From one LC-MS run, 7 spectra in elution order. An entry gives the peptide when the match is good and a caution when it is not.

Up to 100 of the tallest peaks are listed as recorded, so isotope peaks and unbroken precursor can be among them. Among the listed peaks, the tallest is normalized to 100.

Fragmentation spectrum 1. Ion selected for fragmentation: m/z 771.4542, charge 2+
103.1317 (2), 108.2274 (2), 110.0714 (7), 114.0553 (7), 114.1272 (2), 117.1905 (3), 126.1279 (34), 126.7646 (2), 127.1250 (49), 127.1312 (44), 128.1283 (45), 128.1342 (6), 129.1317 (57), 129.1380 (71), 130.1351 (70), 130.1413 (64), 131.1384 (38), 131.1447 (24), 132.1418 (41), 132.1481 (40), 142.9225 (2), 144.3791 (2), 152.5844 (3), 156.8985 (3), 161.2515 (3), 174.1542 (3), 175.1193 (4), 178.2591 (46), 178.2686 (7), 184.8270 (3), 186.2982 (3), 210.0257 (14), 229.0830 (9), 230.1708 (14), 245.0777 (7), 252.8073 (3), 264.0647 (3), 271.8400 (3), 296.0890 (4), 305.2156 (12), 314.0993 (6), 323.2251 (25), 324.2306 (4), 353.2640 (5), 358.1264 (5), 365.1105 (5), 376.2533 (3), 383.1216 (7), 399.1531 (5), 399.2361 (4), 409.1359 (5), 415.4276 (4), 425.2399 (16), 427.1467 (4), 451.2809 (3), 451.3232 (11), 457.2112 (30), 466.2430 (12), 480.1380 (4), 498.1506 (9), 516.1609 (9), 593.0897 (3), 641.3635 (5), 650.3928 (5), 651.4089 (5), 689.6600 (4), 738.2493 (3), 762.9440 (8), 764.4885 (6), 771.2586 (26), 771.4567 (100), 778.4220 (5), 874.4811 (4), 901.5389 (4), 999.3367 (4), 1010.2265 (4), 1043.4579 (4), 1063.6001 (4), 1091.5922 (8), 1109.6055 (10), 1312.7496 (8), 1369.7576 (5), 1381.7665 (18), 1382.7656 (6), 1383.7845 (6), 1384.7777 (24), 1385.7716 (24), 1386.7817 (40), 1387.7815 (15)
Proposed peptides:
1. LERLEHLAEK[TMTpro] (likely)
Labelled peaks: imm H (110.0714); reporter ion (126.1279); reporter ion (127.1250); reporter ion (127.1312); reporter ion (128.1283); reporter ion (128.1342); reporter ion (129.1317); reporter ion (129.1380); reporter ion (130.1351); reporter ion (130.1413); reporter ion (131.1384); reporter ion (131.1447); reporter ion (132.1418); reporter ion (132.1481); tag ion (305.2156); b3 (399.2361); y5^2 (451.2809); y1 (451.3232); b5 (641.3635); y8^2 (650.3928); y3 (651.4089); p-NH3^2 (762.9440); y4 (764.4885); p^2 (771.4567); b6 (778.4220); b7-NH3 (874.4811); y5 (901.5389); a9 (1063.6001); b9 (1091.5922)

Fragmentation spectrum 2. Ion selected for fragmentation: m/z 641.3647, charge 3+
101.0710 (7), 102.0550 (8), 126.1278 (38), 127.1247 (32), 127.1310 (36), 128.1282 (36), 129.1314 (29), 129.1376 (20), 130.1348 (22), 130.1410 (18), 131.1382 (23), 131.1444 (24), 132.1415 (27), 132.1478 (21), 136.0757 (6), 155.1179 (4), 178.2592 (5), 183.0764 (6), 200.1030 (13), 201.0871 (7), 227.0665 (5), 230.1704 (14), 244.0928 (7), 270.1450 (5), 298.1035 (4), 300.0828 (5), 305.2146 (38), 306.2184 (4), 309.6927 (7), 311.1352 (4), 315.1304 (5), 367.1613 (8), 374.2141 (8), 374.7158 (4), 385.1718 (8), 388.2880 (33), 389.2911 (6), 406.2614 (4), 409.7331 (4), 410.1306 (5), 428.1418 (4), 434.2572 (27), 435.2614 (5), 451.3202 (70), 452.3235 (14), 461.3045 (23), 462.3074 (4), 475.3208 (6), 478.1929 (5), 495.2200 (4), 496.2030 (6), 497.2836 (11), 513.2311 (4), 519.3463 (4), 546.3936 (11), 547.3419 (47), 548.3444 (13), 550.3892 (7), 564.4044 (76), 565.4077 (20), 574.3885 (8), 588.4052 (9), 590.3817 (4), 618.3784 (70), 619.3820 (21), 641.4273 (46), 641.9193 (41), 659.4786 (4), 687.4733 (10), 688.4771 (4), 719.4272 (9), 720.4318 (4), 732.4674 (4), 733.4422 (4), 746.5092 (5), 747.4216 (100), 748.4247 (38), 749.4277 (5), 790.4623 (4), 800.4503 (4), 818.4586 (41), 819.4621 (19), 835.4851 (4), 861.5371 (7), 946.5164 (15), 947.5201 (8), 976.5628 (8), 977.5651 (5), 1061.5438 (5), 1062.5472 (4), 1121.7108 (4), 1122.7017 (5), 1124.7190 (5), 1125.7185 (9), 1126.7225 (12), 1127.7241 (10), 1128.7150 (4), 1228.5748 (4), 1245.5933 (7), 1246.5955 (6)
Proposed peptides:
1. [TMTpro]-ELAEAQDDS[Dehydrated]ILK[TMTpro] (likely)
Labelled peaks: imm Q (101.0710); imm E (102.0550); reporter ion (126.1278); reporter ion (127.1247); reporter ion (127.1310); reporter ion (128.1282); reporter ion (129.1314); reporter ion (129.1376); reporter ion (130.1348); reporter ion (130.1410); reporter ion (131.1382); reporter ion (131.1444); reporter ion (132.1415); reporter ion (132.1478); int. AE-H2O (183.0764); int. AQ (200.1030); int. AE (201.0871); int. QD (244.0928); int. DDS[Dehydrated] (300.0828); tag ion (305.2146); tag ion+i (306.2184); int. AQD (315.1304); a1 (406.2614); int. QDDS[Dehydrated] (428.1418); b1 (434.2572); b1+i (435.2614); y1 (451.3202); y1+i (452.3235); a2 (519.3463); y2-H2O (546.3936); b2 (547.3419); b2+i (548.3444); y2 (564.4044); y2+i (565.4077); a3 (590.3817); b3 (618.3784); b3+i (619.3820); y3-H2O (659.4786); a4 (719.4272); a4+i (720.4318); y4 (746.5092); b4 (747.4216); b4+i (748.4247); b4+2i (749.4277); a5 (790.4623); b5-H2O (800.4503); b5 (818.4586); b5+i (819.4621); y5 (861.5371); b6 (946.5164); b6+i (947.5201); y6 (976.5628); y6+i (977.5651); b7 (1061.5438); b7+i (1062.5472); b9-NH3 (1228.5748); b9 (1245.5933); b9+i (1246.5955)

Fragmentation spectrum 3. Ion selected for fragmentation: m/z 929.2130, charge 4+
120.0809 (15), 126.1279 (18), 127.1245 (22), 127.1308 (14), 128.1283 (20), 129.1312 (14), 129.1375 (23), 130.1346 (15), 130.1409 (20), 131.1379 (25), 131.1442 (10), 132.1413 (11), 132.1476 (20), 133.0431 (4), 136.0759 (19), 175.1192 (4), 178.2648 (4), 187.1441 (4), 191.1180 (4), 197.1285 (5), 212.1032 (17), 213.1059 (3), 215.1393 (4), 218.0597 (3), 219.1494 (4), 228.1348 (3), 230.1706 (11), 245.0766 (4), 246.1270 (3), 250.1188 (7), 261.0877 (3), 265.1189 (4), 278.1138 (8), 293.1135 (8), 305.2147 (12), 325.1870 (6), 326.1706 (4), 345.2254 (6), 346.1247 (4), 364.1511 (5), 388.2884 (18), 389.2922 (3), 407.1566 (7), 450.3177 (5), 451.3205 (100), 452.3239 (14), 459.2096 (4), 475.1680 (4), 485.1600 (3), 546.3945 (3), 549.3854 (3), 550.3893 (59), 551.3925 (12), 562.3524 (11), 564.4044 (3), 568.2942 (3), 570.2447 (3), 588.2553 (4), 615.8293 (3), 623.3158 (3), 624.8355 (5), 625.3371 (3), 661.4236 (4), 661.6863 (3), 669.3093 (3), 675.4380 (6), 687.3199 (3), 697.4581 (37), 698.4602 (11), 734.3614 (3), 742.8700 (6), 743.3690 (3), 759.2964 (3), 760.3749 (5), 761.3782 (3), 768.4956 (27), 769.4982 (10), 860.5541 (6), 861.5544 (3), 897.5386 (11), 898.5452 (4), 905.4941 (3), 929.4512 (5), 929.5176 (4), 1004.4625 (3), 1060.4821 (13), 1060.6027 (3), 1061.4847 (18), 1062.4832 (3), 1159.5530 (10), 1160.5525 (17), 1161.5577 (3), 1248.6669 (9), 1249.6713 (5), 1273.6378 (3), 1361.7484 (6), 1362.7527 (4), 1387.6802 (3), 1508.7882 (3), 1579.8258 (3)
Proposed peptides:
1. LTEDEVEK[TMTpro]LM[Oxidation]AGQEDSNGC[Carbamidomethyl]INYEAFVK[TMTpro] (near certain)
Modifications: a TMTpro tag on K8, oxidation on M10, carbamidomethylation on C19 and a TMTpro tag on K27; Molecular formula: C147[13C]14H255N35[15N]4O56S2; Source protein: Myosin light chain 3 (Myl3, P09542); Position in protein: 173-199; Stretches of unproven order: L1-T2, E3-D4, E7-K8, G12-N21
Labelled peaks: imm F (120.0809); reporter ion (126.1279); reporter ion (127.1245); reporter ion (127.1308); reporter ion (128.1283); reporter ion (129.1312); reporter ion (129.1375); reporter ion (130.1346); reporter ion (130.1409); reporter ion (131.1379); reporter ion (131.1442); reporter ion (132.1413); reporter ion (132.1476); imm C(cam) (133.0431); imm Y (136.0759); a2 (187.1441); b2-H2O (197.1285); b2 (215.1393); int. GC[Carbamidomethyl] (218.0597); int. IN (228.1348); int. ED (245.0766); int. NY-CO (250.1188); int. YE-CO (265.1189); int. NY (278.1138); int. YE (293.1135); tag ion (305.2147); b3-H2O (326.1706); int. TED (346.1247); int. YEA (364.1511); int. NYE (407.1566); y1 (451.3205); y1+i (452.3239); b4 (459.2096); int. TEDE (475.1680); int. K[TMTpro]L (546.3945); y2 (550.3893); y2+i (551.3925); int. EK[TMTpro] (562.3524); b5-H2O (570.2447); b5 (588.2553); b8-H2O^2 (615.8293); b8^2 (624.8355); b8^2+i (625.3371); int. VEK[TMTpro] (661.4236); b6-H2O (669.3093); int. EK[TMTpro]L (675.4380); b6 (687.3199); y3 (697.4581); y3+i (698.4602); y4 (768.4956); y4+i (769.4982); y5 (897.5386); y5+i (898.5452); y6 (1060.6027); b8 (1248.6669); b8+i (1249.6713); b9 (1361.7484); b9+i (1362.7527); b10 (1508.7882); b11 (1579.8258)

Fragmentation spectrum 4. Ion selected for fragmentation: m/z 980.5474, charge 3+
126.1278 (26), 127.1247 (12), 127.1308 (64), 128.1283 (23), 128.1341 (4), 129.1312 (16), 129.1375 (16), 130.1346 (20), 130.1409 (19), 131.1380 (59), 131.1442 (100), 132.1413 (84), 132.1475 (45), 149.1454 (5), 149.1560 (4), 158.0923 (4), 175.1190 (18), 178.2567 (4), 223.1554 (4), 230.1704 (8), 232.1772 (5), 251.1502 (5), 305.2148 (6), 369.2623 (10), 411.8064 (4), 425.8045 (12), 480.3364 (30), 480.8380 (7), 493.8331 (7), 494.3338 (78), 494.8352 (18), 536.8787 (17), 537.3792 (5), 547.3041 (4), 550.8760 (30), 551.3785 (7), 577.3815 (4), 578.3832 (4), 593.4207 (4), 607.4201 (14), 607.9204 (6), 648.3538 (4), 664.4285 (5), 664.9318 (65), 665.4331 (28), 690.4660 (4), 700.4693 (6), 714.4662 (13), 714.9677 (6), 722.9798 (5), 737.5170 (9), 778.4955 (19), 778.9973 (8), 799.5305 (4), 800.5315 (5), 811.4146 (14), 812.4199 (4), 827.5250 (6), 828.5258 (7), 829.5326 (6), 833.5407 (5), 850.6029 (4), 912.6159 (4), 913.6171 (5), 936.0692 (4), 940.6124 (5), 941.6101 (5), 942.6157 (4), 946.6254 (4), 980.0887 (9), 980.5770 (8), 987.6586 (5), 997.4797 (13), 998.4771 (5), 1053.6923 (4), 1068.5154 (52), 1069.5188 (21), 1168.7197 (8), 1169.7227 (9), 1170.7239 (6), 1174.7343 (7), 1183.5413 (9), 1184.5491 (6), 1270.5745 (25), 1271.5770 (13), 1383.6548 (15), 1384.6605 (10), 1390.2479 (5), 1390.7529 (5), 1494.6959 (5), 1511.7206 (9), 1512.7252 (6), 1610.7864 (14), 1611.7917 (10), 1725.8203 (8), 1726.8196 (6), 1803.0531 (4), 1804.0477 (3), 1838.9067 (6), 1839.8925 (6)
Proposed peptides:
1. [TMTpro]-K[TMTpro]LHIIDVQLSDAGEYTC[Carbamidomethyl]VLR with an M+1 precursor (near certain)
Modifications: a TMTpro tag on the N-terminus, a TMTpro tag on K1 and carbamidomethylation on C17; Molecular formula: C118[13C]14H218N30[15N]4O38S; Source protein: Titin (Ttn, A2ASS6); Position in protein: 12963-12982; Stretches of unproven order: G13-E14, C17-L19
Labelled peaks: reporter ion (126.1278); reporter ion (127.1247); reporter ion (127.1308); reporter ion (128.1283); reporter ion (128.1341); reporter ion (129.1312); reporter ion (129.1375); reporter ion (130.1346); reporter ion (130.1409); reporter ion (131.1380); reporter ion (131.1442); reporter ion (132.1413); reporter ion (132.1475); y1-NH3 (158.0923); y1 (175.1190); int. LH-CO (223.1554); int. LH (251.1502); tag ion (305.2148); b1^2 (369.2623); b2^2 (425.8045); b3^2 (494.3338); b3^2+i (494.8352); y4 (547.3041); b4^2 (550.8760); b4^2+i (551.3785); b5^2 (607.4201); b5^2+i (607.9204); y5 (648.3538); b6^2 (664.9318); b6^2+i (665.4331); b7^2 (714.4662); b7^2+i (714.9677); b1 (737.5170); b8^2 (778.4955); b8^2+i (778.9973); y6 (811.4146); y6+i (812.4199); b2 (850.6029); b11^2 (936.0692); b3 (987.6586); y8 (997.4797); y8+i (998.4771); y9 (1068.5154); y9+i (1069.5188); y10 (1183.5413); y10+i (1184.5491); y11 (1270.5745); y11+i (1271.5770); y12 (1383.6548); y12+i (1384.6605); y13-NH3 (1494.6959); y13 (1511.7206); y13+i (1512.7252); y14 (1610.7864); y14+i (1611.7917); y15 (1725.8203); y15+i (1726.8196); y16 (1838.9067)

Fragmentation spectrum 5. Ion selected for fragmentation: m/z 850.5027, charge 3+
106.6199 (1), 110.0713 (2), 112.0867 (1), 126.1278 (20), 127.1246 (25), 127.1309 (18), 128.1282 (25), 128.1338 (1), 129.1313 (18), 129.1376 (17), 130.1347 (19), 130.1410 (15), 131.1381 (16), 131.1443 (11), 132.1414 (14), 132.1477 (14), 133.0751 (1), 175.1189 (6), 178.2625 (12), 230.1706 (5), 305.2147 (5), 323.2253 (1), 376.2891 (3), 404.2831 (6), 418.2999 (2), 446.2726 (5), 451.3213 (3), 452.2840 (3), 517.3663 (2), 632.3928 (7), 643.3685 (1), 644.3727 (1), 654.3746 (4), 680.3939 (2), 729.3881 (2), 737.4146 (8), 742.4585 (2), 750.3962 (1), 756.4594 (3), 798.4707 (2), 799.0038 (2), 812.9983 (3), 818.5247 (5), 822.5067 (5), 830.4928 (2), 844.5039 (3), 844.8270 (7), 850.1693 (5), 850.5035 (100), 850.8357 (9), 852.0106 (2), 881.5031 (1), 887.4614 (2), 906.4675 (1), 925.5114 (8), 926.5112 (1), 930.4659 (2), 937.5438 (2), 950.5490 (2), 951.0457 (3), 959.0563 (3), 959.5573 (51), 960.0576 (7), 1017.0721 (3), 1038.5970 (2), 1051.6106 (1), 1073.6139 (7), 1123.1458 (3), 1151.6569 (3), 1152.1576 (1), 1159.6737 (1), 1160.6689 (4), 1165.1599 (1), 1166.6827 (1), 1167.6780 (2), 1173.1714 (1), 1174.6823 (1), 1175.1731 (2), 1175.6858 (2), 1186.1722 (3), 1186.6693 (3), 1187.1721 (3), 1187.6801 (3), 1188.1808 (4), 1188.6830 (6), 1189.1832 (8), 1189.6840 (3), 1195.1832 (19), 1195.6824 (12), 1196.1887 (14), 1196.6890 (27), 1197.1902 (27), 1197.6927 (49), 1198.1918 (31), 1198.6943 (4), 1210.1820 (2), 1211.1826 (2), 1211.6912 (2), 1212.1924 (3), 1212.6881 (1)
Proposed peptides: not identified

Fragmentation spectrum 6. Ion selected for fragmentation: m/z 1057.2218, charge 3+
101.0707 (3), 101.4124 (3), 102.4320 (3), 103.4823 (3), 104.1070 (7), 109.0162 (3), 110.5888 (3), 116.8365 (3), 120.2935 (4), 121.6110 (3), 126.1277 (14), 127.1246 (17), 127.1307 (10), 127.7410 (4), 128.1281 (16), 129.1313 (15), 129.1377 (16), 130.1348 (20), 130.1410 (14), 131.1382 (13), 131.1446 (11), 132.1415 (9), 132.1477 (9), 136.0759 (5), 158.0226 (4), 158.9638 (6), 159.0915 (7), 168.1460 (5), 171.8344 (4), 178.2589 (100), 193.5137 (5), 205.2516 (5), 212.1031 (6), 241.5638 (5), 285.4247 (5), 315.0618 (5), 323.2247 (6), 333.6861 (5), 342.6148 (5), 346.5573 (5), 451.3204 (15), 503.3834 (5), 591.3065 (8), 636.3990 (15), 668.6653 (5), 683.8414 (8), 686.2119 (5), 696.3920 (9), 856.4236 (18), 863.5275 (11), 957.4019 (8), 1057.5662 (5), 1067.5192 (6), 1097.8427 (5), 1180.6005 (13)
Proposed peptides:
1. [TMTpro]-DYIC[Carbamidomethyl]PNIWLEYGQYSVGGIGQK[TMTpro] with an M+1 precursor (very likely)
Modifications: a TMTpro tag on the N-terminus, carbamidomethylation on C4 and a TMTpro tag on K22; Molecular formula: C133[13C]14H220N30[15N]4O41S; Source protein: Spliceosome associated factor 3, U4/U6 recycling protein (Sart3, Q9JLI8); Position in protein: 180-201; Stretches of unproven order: D1-I3, P5-N6, W8-V16, G17-I19, G20-Q21
Labelled peaks: imm Q (101.0707); reporter ion (126.1277); reporter ion (127.1246); reporter ion (127.1307); reporter ion (128.1281); reporter ion (129.1313); reporter ion (129.1377); reporter ion (130.1348); reporter ion (130.1410); reporter ion (131.1382); reporter ion (131.1446); reporter ion (132.1415); reporter ion (132.1477); imm Y (136.0759); imm W (159.0915); y1 (451.3204); y3 (636.3990); b3 (696.3920); b4 (856.4236); y6 (863.5275); b6 (1067.5192); b7 (1180.6005)

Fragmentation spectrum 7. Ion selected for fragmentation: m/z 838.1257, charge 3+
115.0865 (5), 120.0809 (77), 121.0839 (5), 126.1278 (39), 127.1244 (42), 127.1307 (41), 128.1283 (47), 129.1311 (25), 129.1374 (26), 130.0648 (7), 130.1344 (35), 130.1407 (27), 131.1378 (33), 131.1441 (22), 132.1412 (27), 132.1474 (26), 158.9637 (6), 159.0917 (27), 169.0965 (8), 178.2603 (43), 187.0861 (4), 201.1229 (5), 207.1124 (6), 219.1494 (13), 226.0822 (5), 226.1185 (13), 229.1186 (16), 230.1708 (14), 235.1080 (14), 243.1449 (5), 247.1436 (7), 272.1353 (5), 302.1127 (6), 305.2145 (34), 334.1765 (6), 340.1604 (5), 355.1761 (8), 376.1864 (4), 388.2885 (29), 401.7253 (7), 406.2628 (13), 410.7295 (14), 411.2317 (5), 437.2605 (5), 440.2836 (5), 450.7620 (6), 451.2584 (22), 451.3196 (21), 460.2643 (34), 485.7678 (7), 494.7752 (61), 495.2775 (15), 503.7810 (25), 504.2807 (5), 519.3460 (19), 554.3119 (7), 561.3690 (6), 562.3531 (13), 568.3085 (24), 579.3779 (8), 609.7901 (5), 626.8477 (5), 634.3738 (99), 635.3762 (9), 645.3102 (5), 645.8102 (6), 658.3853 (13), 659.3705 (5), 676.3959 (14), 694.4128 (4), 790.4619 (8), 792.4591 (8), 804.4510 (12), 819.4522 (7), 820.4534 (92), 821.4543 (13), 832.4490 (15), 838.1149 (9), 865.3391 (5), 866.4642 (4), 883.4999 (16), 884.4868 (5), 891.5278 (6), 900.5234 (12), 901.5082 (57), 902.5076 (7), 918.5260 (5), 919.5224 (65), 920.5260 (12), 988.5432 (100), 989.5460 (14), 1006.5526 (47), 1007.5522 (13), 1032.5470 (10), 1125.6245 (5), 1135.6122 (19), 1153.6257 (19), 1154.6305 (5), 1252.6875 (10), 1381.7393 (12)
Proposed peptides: no peptide assigned

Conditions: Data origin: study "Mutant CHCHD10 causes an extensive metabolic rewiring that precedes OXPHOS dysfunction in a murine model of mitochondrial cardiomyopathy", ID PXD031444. Source organism: Mus musculus. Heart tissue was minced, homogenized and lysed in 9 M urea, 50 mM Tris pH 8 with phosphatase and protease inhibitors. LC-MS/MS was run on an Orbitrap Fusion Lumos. Enzyme: trypsin. For these measurements the instrument was Orbitrap Fusion Lumos and fragmentation was done by HCD.